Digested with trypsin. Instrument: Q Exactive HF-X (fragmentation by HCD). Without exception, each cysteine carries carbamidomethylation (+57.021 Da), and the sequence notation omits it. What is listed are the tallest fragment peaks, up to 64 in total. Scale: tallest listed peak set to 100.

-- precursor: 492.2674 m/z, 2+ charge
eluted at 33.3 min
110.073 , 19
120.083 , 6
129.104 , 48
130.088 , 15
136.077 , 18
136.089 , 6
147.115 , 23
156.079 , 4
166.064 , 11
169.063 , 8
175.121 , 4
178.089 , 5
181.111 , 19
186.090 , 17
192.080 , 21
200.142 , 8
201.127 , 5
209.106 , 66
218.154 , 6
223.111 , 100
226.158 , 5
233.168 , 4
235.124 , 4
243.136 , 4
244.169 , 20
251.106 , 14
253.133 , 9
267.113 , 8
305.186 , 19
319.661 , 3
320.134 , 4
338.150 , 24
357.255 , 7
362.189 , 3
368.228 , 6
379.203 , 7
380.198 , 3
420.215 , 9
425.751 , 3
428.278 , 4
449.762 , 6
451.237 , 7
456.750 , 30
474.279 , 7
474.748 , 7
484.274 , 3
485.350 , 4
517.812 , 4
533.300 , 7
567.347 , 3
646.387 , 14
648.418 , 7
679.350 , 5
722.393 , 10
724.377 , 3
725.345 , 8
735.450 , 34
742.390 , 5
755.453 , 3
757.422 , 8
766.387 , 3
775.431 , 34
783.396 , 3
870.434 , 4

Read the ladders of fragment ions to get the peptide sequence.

With a charge of 2+, the precursor at m/z 492.2674 amounts to 982.520 Da as a neutral molecule.

y series, read from the C-terminus, starting from water plus a proton (19.018):
y1 147.115: +128.097 = K
y2 218.154: +71.039 = A
y3 305.186: +87.032 = S
y4 420.215: +115.029 = D
y5 533.300: +113.085 = L/I
y6 646.387: +113.087 = L/I
y7 775.431: +129.044 = E
Interval from the last y ion to the full peptide (MH+): 208.10 = a gap consistent with A + H

b ladder from the N-terminus, baseline proton = 1.007:
b2 209.106: +208.099 = a gap consistent with A + H
b3 338.150: +129.044 = E
b4 451.237: +113.087 = L/I
b6 679.350: +228.113 = a gap consistent with D + L/I, or E + V, or M + P
b7 766.387: +87.037 = S
Last b ion to MH+ minus water: 199.13 = a gap consistent with A + K

These steps get as far as <gap 208.099>ELLDSAK, leaving the gaps open. I and L are not distinguished.

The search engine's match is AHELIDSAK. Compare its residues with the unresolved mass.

Gap 208.099 -> AH (208.096)
The peptide's calculated mass is 982.508 Da.

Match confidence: very high
Matched peaks: immonium H at 110.07; y1-H2O at 129.10; y1-NH3 at 130.09; y1 at 147.12; a2 at 181.11; y2-H2O at 200.14; y2-NH3 at 201.13; b2 at 209.11; y2 at 218.15; EL internal at 243.14; HE internal at 267.11; y3 at 305.19; b3 at 338.15; HEL-H2O internal at 362.19; HEL internal at 380.20; y4 at 420.22; b4 at 451.24; y8++ at 456.75; y5 at 533.30; y6 at 646.39; b6 at 679.35; y7-H2O at 757.42; b7 at 766.39; y7 at 775.43